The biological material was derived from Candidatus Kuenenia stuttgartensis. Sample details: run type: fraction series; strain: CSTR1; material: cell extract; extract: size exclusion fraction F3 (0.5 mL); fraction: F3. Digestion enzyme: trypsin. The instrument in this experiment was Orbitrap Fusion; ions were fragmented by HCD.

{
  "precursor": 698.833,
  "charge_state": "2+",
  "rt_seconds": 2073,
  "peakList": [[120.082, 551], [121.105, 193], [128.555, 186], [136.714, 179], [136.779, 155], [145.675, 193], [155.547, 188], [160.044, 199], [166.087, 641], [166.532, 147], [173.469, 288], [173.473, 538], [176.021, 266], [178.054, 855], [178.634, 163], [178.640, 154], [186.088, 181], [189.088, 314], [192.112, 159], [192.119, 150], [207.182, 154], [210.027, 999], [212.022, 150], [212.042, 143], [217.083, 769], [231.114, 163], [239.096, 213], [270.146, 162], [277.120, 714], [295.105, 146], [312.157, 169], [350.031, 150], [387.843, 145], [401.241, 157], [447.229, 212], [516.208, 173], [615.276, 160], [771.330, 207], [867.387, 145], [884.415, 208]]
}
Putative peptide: ANNSEVSSILSEF, 80%
Assignments: Imm-F 120.082 | y1 166.087 | b2 186.088 | y2-H2O 277.120 | internal SSIL 401.241 | b5 516.208 | b6 615.276 | b8-H2O 771.330 | b9-H2O 884.415